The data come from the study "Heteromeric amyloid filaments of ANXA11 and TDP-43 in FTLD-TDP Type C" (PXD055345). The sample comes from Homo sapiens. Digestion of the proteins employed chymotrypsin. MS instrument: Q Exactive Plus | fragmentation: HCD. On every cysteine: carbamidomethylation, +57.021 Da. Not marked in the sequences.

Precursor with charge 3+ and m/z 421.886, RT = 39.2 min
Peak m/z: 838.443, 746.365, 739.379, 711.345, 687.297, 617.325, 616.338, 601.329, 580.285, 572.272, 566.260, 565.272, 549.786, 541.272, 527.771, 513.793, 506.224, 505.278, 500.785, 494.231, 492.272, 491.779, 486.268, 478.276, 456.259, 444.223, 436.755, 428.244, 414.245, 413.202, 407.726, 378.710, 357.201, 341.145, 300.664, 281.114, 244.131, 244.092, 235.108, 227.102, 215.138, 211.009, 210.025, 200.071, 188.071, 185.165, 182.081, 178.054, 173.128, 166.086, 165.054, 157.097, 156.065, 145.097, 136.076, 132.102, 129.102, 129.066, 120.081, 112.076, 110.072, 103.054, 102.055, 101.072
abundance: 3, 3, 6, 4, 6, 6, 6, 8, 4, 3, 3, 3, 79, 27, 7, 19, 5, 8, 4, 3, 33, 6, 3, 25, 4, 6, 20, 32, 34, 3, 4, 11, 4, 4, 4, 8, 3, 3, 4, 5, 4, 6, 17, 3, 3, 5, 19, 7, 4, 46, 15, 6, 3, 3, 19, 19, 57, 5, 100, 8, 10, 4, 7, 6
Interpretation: TARDRVGVQDF
Conf.: near certain
Other contenders: nothing close
Molecular formula: C53H86N18O18; Theoretical neutral mass: 1262.6367 Da; Share of listed intensity explained: 54%; Backbone bonds with an ion: 6 of 10; Precursor neutral mass: 1262.636 Da; Order not shown by the fragments: T1-D4, V6-G7
Ion assignments: 166.09 -> y1; 281.11 -> y2; 444.22 -> b4; 300.66 -> b5^2; 378.71 -> b7^2; 428.24 -> b8^2; 492.27 -> b9^2; 549.79 -> b10^2; 739.38 -> b7-NH3; 541.27 -> b10-NH3^2; 145.10 -> a2; 129.10 -> internal-VG-CO; 157.10 -> internal-VG; 244.09 -> internal-QD; 101.07 -> Q immonium; 120.08 -> F immonium